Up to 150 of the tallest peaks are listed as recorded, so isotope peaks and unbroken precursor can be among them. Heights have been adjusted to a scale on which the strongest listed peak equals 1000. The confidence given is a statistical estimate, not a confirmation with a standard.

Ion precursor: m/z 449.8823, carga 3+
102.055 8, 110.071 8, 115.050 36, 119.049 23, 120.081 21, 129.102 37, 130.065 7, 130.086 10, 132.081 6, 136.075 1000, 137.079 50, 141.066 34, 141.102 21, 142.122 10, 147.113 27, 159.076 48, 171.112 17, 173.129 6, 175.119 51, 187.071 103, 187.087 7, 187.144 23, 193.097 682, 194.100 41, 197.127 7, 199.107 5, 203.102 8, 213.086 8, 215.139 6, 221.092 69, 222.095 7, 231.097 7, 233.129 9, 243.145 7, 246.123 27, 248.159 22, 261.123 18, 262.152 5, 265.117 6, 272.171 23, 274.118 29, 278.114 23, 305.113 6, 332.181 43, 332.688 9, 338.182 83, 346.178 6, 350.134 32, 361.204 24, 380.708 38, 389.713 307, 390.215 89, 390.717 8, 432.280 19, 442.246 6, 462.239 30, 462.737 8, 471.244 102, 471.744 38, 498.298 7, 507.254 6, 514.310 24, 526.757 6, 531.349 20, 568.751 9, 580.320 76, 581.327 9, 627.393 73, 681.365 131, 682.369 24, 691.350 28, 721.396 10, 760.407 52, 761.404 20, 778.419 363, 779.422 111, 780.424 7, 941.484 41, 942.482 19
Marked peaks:
102.055: immonium E
136.075: immonium Y
137.079: immonium Y 13C
159.076: int(GE-CO)
171.112: int(PT-CO)
175.119: y1
187.071: int(GE)
193.097: a2
194.100: a2 13C
199.107: int(PT)
221.092: b2
222.095: b2 13C
233.129: int(YP-CO)
261.123: int(YP)
278.114: b3
332.181: y4-H2O++
338.182: y2
350.134: int(YGE)
380.708: y5-H2O++
389.713: y5++
390.215: y5++ 13C
390.717: y5++ 13C2
462.239: y6-H2O++
462.737: y6-H2O++ 13C
471.244: y6++
471.744: y6++ 13C
507.254: int(TK[+114.0429]Y)
526.757: y7-H2O++
580.320: y3
581.327: y3 13C
681.365: y4
682.369: y4 13C
760.407: y5-H2O
761.404: y5-H2O 13C
778.419: y5
779.422: y5 13C
780.424: y5 13C2
941.484: y6
942.482: y6 13C
Putative IDs:
  GYGEYPTK[+114.0429]YR (0.99)
Elemental formula: C61H86N16O19
Calculated mass: 1346.6255 Da
Precursor error: -0.3 ppm
Cleavages seen: 8 of 9
Protein match: TBC1 domain family member 31 (Tbc1d31, Q6NXY1)
Position in protein: 421-430
Residues whose order the peaks leave open: G1-Y2

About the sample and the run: The analysed material came from Mus musculus. Sample conditions: material: macrophages; treatment: vehicle (PBS); extract: K-ε-GG ubiquitin remnant peptide enrichment. The proteins had been digested by trypsin. Acquisition: HCD on Q Exactive.